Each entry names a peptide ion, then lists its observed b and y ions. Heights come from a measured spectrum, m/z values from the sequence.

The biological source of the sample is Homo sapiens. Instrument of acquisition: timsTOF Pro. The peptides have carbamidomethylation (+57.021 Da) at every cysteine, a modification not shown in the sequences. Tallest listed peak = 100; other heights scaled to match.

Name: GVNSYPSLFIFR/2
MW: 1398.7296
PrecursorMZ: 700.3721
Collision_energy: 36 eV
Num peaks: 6
358.172 100 b4
582.340 96 y4
782.456 73 y6
879.509 76 y7
1042.572 45 y8
1129.604 66 y9

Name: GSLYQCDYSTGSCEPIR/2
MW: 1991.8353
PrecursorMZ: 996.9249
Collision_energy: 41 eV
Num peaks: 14
385.256 52 y3
421.208 91 b4
549.267 10 b5
709.297 100 b6
761.361 51 y6
818.383 70 y7
824.324 91 b7
919.430 71 y8
987.388 70 b8
1006.462 78 y9
1074.420 91 b9
1169.526 75 y10
1284.552 29 y11
1444.583 58 y12

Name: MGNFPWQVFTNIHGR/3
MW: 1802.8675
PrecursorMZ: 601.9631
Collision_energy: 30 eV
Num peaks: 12
303.112 41 b3
369.199 40 y3
450.181 59 b4
536.288 100 y9^2
547.233 49 b5
629.328 66 y10^2
677.854 37 y11^2
697.374 44 y6
751.389 48 y12^2
844.442 58 y7
943.511 21 y8
1071.569 35 y9